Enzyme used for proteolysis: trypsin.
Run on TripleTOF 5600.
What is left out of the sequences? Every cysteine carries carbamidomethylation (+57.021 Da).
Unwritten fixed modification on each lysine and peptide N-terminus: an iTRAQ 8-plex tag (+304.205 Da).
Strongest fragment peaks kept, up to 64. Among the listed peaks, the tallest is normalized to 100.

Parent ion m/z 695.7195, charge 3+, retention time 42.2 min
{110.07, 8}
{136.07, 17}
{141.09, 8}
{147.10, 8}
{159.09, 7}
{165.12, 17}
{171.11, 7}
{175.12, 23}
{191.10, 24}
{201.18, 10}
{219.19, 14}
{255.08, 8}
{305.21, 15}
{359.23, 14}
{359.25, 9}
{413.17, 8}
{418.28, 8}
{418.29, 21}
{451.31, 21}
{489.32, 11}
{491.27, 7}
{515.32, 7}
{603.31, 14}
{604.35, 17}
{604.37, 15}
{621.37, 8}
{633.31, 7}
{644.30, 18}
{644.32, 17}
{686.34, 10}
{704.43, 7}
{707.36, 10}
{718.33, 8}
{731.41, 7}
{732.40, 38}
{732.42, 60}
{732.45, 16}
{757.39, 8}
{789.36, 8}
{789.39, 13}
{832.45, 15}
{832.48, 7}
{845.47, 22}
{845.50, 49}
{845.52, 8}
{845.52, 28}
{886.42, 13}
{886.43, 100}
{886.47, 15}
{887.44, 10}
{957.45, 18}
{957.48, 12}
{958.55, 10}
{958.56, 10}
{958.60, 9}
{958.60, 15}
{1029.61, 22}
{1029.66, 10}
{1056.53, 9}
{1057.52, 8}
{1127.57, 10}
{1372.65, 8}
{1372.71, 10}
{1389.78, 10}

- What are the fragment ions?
  m/z 175.12: y1 +R
m/z 603.31: y5
m/z 718.33: y6 +D
m/z 789.39: y7 +A
m/z 886.43: y8 +P
m/z 957.45: y9 +A
m/z 1056.53: y10 +V
m/z 1127.57: y11 +A
m/z 418.29: b1 +L
m/z 604.37: b3 +AD
m/z 732.42: b4 +Q
m/z 845.50: b5 +I
m/z 958.60: b6 +L
m/z 1029.61: b7 +A
m/z 732.40: y14-H2O++
m/z 305.21: cleaved tag

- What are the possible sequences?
  LADQILAVAPADEDALR (confidence 99%)

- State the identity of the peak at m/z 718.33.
  The peak at m/z 718.33 comes from y6, that is, the last 6 residues (DEDALR), charge 1+.

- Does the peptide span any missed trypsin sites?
  No site was missed.

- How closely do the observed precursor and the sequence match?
  The deviation from the calculated m/z of 695.7213 is -2.6 ppm.

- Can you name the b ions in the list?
  b1, b3, b4, b5, b6 and b7.